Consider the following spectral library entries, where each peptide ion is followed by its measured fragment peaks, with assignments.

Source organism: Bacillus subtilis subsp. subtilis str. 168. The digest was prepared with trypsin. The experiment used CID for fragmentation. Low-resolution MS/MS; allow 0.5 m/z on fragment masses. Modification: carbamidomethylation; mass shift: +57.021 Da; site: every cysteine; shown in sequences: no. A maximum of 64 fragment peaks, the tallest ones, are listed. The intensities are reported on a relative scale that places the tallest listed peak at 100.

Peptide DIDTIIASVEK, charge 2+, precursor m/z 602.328
205.03	21	?
231.15	16	?
276.10	24	y2
291.20	15	?
374.31	35	?
395.22	24	?
423.40	29	?
438.31	26	?
445.26	14	b4
462.35	44	y4
470.38	13	?
471.29	13	?
488.52	12	y9^2
494.23	18	?
522.19	45	?
533.26	32	y5
537.65	15	?
540.29	33	b5-H2O
551.38	22	?
558.30	31	b5
573.49	13	?
583.32	15	?
584.27	37	?
585.30	12	?
589.68	14	?
592.63	33	?
593.47	46	precursor-H2O^2
643.62	11	?
646.49	100	y6
651.32	13	?
671.53	17	b6
680.40	82	?
681.46	35	?
701.48	13	?
715.88	14	?
716.52	11	?
742.39	27	b7
747.47	25	?
748.61	21	?
759.56	26	y7
764.33	13	?
765.28	11	?
779.53	99	?
780.48	47	?
785.81	22	?
794.78	15	?
803.39	11	?
828.60	11	?
829.55	12	b8
836.29	20	?
839.63	12	?
860.61	12	y8
911.63	19	?
912.49	14	?
926.57	49	?
927.60	29	?
943.53	38	?
944.59	28	?
945.57	11	?
975.70	45	y9
997.63	22	?
998.76	25	?
1055.87	14	?
1056.66	12	?
Match confidence: 0.99

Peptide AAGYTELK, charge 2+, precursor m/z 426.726
143.03	8	b2
200.20	5	b3
217.08	19	?
271.15	16	?
272.20	5	?
299.18	7	?
312.30	3	?
326.27	4	?
327.29	4	?
330.44	3	?
335.35	4	?
340.98	6	?
354.34	4	?
355.43	3	?
358.38	3	?
363.06	8	b4
368.47	3	?
370.41	5	?
375.69	8	?
379.37	4	?
382.44	4	?
383.32	4	?
384.38	4	?
389.80	7	?
391.56	8	y7^2
392.28	5	?
398.26	4	?
400.34	5	?
401.06	3	?
404.53	6	?
405.67	3	?
409.11	11	?
410.07	9	?
411.30	3	?
412.00	3	?
412.85	3	?
415.00	3	?
416.23	6	?
418.09	100	precursor-H2O^2
418.91	18	?
454.45	4	?
490.34	11	y4
491.32	4	y4 iso1
500.46	3	?
502.27	2	?
527.33	22	?
528.34	2	?
555.34	40	?
556.34	6	?
583.54	6	?
588.81	4	?
613.47	8	?
651.46	3	?
652.41	7	?
653.50	5	?
665.43	3	?
668.43	3	?
706.56	4	?
710.42	69	y6
711.45	25	y6 iso1
712.56	2	?
725.51	4	?
726.59	6	?
781.61	4	?
Match confidence: 0.90

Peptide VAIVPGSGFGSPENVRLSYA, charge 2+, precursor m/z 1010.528
346.10	7	?
347.13	4	?
355.31	3	a4
383.29	4	b4
455.22	2	?
478.30	2	?
556.26	21	?
557.27	27	?
609.36	5	y5
636.70	4	?
637.50	6	?
646.43	4	?
647.42	8	?
664.57	9	?
665.42	28	?
757.55	3	?
767.37	4	?
810.56	7	b9-H2O
819.60	100	y16^2
820.39	3	?
822.46	4	y7
823.48	4	?
824.48	16	?
828.42	4	b9
835.52	2	?
861.55	2	?
863.68	9	?
869.20	23	y17^2
879.55	3	?
881.01	2	?
881.74	2	?
882.53	5	?
884.60	5	b18^2
885.61	2	b10
903.56	2	?
916.38	2	?
925.32	2	?
944.23	2	?
952.23	2	?
953.72	2	?
957.07	4	?
957.75	5	?
966.22	13	b19^2
967.44	2	?
970.21	2	?
972.56	4	b11
974.63	4	?
978.95	3	?
984.48	2	?
992.55	16	?
993.56	7	?
1048.68	11	y9
1049.62	2	y9 iso1
1135.61	3	y10
1192.76	5	y11
1193.58	3	y11 iso1
1263.80	2	?
1339.78	2	y12
1396.82	2	y13
1411.81	4	b15
1412.92	2	b15 iso1
1619.85	3	y16-H2O
1637.91	38	y16
1638.83	18	y16 iso1
Match confidence: 0.99